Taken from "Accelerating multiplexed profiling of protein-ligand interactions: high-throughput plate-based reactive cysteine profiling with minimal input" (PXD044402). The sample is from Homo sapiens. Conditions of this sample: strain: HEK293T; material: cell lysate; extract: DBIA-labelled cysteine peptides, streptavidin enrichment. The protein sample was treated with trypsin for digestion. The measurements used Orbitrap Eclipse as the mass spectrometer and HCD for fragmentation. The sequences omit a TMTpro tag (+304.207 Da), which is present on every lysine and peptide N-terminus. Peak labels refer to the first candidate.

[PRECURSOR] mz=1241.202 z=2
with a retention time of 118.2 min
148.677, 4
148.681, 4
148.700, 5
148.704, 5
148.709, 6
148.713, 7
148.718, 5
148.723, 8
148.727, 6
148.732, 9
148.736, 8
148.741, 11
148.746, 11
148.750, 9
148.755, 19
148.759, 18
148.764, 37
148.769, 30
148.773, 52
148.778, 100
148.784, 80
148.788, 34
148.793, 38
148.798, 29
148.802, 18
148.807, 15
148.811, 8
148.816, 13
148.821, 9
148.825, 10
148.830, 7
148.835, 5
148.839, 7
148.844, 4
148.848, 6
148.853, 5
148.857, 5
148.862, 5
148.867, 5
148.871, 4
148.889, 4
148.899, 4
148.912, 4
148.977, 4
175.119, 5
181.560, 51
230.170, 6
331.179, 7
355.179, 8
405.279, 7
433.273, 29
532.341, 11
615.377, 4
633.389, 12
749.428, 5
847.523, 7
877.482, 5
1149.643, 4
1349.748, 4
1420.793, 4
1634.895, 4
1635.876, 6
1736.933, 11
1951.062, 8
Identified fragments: 175.119 is y1 +R, 749.428 is y6, 877.482 is y7 +Q, 1634.895 is y16, 433.273 is b1 +Q, 532.341 is b2 +V, 633.389 is b3 +T, 847.523 is b5 +IT, 1420.793 is b12, 615.377 is b3-H2O, 405.279 is a1
First choice: QVTITGSAASISLAQYLINAR - good, 90%
Monoisotopic mass: 2480.3923 Da; Intensity explained: 11%; Protein match: Poly(rC)-binding protein 1 (PCBP1, Q15365); Residues: 326-346; Measured neutral mass: 2480.389 Da; Residues whose order the peaks leave open: I4-T5, G6-S12, L13-A14, Y16-A20